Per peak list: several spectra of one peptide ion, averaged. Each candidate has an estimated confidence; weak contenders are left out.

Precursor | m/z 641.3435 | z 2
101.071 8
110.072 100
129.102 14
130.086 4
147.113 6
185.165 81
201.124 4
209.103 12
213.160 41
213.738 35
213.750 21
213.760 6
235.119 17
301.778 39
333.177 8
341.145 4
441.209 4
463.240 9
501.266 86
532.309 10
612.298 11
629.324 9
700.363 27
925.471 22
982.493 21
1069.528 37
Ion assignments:
147.113  y1 +K
333.177  y3 +GD[+14.0157]
501.266  y5 +PA
629.324  y6 +Q
700.363  y7 +A
925.471  y9 +PQ
463.240  y9++
982.493  y10 +G
1069.528  y11 +S
213.160  b2 +VL
129.102  y1-H2O
130.086  y1-NH3
612.298  y6-NH3
185.165  a2
201.124  int LS
101.071  imm Q
Putative peptide: VLSGPQAQPAGD[+14.0157]K
ID confidence: secure
Modifications: methylation on D12
Molecular formula: C55H92N16O19
Intensity explained: 61%
Backbone bonds with an ion: 8 of 12
Order not fixed by the main ion series: V1-L2, P5-Q6, P9-A10, G11-D12

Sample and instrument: The sample under study is from Escherichia coli. Ion dissociation was performed by HCD.